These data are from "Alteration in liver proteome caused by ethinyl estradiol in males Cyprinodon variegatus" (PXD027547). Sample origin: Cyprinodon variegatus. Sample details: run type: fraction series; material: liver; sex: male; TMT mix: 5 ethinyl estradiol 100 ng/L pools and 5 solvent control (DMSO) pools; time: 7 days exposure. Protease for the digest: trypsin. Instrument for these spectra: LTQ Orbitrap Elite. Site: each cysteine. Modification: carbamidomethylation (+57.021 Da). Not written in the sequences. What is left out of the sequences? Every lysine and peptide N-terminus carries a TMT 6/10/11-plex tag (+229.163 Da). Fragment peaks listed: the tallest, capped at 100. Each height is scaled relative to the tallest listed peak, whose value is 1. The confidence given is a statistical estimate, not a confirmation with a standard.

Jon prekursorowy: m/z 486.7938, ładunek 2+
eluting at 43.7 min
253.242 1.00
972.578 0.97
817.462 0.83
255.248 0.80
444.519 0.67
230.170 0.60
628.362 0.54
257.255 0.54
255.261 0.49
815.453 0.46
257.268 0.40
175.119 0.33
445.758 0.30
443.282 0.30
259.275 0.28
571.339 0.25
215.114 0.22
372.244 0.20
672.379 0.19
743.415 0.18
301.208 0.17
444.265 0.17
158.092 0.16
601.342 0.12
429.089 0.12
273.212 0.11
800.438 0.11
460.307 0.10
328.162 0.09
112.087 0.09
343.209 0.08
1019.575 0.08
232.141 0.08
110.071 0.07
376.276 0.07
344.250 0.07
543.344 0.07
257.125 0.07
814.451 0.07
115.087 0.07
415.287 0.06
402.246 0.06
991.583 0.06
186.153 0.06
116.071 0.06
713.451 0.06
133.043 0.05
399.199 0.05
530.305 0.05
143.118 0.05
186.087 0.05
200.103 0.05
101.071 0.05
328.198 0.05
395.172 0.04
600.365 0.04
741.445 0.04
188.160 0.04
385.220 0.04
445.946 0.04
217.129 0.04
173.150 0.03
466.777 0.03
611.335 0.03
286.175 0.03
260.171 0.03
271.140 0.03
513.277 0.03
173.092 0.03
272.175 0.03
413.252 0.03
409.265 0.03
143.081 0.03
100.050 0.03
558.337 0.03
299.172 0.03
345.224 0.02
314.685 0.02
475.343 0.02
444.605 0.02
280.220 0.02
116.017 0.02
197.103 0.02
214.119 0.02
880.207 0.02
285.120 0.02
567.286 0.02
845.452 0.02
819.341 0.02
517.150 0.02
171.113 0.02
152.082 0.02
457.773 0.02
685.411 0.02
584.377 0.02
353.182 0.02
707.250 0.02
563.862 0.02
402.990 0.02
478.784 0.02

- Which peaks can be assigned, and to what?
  {"175.119": "y1 +R", "232.141": "y2 +G", "345.224": "y3 +I", "402.246": "y4 +G", "530.305": "y5 +Q", "601.342": "y6 +A", "672.379": "y7 +A", "301.208": "b1 +A", "372.244": "b2 +A", "443.282": "b3 +A", "571.339": "b4 +Q", "628.362": "b5 +G", "741.445": "b6 +I", "158.092": "y1-NH3", "215.114": "y2-NH3", "328.198": "y3-NH3", "385.220": "y4-NH3", "513.277": "y5-NH3", "611.335": "b5-NH3", "273.212": "a1", "344.250": "a2", "415.287": "a3", "543.344": "a4", "600.365": "a5", "713.451": "a6", "972.578": "precursor", "257.125": "int AQG", "271.140": "int AAQ", "299.172": "int QGI", "328.162": "int AAQG", "101.071": "immonium Q", "112.087": "immonium R-NH3", "230.170": "cleaved tag"}

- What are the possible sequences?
  AAAQGIGR
Confidence in the match: very high, 99%
Not ruled out: n/a

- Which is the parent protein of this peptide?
  Dehydrogenase/reductase SDR family member 6 (A0A3Q2CY95), residues 13 to 20.

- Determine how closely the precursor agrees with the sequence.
  We calculate m/z 486.7930, so the error is +1.6 ppm.

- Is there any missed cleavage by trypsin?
  No, none.